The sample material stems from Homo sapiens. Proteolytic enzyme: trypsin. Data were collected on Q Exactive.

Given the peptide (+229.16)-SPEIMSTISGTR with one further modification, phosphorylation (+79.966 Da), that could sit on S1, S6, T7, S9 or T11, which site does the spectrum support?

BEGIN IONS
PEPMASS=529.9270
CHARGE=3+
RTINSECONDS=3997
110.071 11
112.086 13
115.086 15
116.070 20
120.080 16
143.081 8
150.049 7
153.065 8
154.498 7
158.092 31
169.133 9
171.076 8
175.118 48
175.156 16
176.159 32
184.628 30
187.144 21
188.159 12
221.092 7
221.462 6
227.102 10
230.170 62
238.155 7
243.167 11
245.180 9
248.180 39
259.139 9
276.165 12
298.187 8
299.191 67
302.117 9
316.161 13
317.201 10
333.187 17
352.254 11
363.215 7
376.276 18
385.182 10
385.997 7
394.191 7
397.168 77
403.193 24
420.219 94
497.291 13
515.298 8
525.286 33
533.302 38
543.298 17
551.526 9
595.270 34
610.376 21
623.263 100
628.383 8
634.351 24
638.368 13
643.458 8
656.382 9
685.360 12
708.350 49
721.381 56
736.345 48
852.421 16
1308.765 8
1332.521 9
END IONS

On the basis of b1 at 397.168, b3 at 623.263 and y7 at 721.381, the site that fits is S1, not S6. The ion evidence from b1 at 397.168, b3 at 623.263 and y7 at 721.381 matches a modified S1 and not a modification on T7. S1 accounts for b1 at 397.168, y4 at 420.219 and b3 at 623.263, which S9 cannot do. So it is S1: (+229.16)-S(+79.97)PEIMSTISGTR.

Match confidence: 99%
Fragment assignments:
| m/z | ion |
|---|---|
| 112.086 | imm R-17 |
| 158.092 | y1-17 |
| 175.118 | y1 |
| 227.102 | internal PE |
| 230.170 | intact tag |
| 259.139 | y2-17 |
| 276.165 | y2 |
| 316.161 | y3-17 |
| 333.187 | y3 |
| 397.168 | b1 |
| 403.193 | y4-17 |
| 420.219 | y4 |
| 515.298 | y5-18 |
| 525.286 | b3-98 |
| 533.302 | y5 |
| 595.270 | a3 |
| 623.263 | b3 |
| 634.351 | y6 |
| 638.368 | b4-98 |
| 708.350 | a4 |
| 721.381 | y7 |
| 736.345 | b4 |
| 852.421 | y8 |